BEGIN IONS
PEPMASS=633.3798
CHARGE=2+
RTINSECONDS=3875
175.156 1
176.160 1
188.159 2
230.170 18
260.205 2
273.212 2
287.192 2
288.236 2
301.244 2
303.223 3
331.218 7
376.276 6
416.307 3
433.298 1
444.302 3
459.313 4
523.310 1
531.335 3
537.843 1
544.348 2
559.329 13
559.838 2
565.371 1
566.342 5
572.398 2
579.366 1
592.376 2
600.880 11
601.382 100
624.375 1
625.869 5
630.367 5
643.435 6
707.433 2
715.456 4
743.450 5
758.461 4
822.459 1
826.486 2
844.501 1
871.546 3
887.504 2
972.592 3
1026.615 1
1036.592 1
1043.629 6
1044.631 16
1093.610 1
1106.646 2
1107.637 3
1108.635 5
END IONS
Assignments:
  376.276 y(1)+
  523.310 y(2)+
  707.433 y(4)+
  822.459 y(5)+
  331.218 b(1)+
  444.302 b(2)+
  559.329 b(3)+
  630.367 b(4)+
  743.450 b(5)+
  459.313 y(2)-CH4SO+
  572.398 y(3)-CH4SO+
  643.435 y(4)-CH4SO+
  758.461 y(5)-CH4SO+
  871.546 y(6)-CH4SO+
  826.486 b(6)-CH4SO+
  303.223 a(1)+
  416.307 a(2)+
  531.335 a(3)+
  715.456 a(5)+
  601.382 prec-CH4SO++
  624.375 prec-H2O++
  230.170 whole tag
Potential peptides: {"[TMT6plex]-TIDALM[Oxidation]K[TMT6plex]": "secure, 99%"}
Calculated mass: 1264.7467 Da | Bond coverage: 6 of 6 | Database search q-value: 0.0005 | Protein: Small ribosomal subunit protein uS10 (rpsJ, Q31PV6) | Species: Synechococcus elongatus | Measured neutral mass: 1264.745 Da

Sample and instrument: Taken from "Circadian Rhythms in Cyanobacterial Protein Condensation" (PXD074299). Origin (species): Synechococcus elongatus PCC 7942 = FACHB-805. The study asks how the circadian clock controls glycogen metabolism in the cyanobacterium Synechococcus elongatus PCC 7942, focusing on rhythmic condensation of glycogen synthase GlgA. Cells collected at dawn and dusk were separated into insoluble pellet and soluble supernatant fractions, and their proteomes were compared by TMT-labelled quantitative proteomics. The digestion used trypsin. MS instrument: Orbitrap Fusion Lumos | fragmentation: HCD.